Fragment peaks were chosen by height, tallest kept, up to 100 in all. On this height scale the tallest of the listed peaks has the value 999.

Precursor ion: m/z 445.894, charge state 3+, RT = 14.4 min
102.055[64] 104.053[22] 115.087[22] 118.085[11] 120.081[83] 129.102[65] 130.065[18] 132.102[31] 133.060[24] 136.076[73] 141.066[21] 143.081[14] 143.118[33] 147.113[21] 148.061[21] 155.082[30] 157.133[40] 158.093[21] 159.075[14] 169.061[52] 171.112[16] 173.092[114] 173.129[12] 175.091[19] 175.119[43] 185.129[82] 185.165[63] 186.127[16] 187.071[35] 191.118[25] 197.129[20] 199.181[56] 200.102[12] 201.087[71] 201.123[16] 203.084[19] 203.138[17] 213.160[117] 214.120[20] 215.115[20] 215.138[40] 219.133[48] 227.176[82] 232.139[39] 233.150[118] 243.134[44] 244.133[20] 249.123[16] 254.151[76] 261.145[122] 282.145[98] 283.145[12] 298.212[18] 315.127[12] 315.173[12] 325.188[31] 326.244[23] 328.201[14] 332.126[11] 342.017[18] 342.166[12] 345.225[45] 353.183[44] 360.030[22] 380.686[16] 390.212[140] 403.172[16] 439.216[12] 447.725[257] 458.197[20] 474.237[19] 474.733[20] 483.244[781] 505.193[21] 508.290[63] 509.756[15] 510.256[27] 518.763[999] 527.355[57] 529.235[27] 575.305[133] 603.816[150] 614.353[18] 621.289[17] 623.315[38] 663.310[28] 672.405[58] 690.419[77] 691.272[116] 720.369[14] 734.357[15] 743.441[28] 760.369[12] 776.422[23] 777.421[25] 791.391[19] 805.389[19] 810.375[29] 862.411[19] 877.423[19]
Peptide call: EGLAADRDYLGR
Confidence in the match: high
Modified residues: none
Elemental formula: C56H90N18O20
Intensity explained: 60%
Measured neutral mass: 1334.660 Da
Peak labels:
- 175.119: y1
- 232.139: y2
- 345.225: y3
- 508.290: y4
- 623.315: y5
- 390.212: y6(2+)
- 447.725: y7(2+)
- 483.244: y8(2+)
- 518.763: y9(2+)
- 575.305: y10(2+)
- 603.816: y11(2+)
- 187.071: b2
- 158.093: y1-NH3
- 215.115: y2-NH3
- 328.201: y3-NH3
- 877.423: y7-NH3
- 439.216: y7-NH3(2+)
- 474.237: y8-H2O(2+)
- 474.733: y8-NH3(2+)
- 509.756: y9-H2O(2+)
- 169.061: b2-H2O
- 282.145: b3-H2O
- 353.183: b4-H2O
- 810.375: b8-H2O
- 102.055: a1
- 159.075: a2
- 115.087: int. AA-CO
- 143.081: int. AA
- 143.118: int. GL-CO
- 157.133: int. LA-CO
- 171.112: int. GL
- 185.129: int. LA
- 458.197: int. ADRD
- 136.076: immonium Y

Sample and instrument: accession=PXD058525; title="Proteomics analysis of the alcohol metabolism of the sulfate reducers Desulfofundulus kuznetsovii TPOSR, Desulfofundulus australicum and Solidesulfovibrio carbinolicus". The sample: organism: Desulfofundulus kuznetsovii; strain: TPOSR; material: cells; genotype: wild type; treatment: electron donor: lactate (control); dose: 20 mM; time: mid-exponential phase; setting: 55 °C. The proteins were cleaved with trypsin. Run on Orbitrap Exploris 480, fragmented with HCD.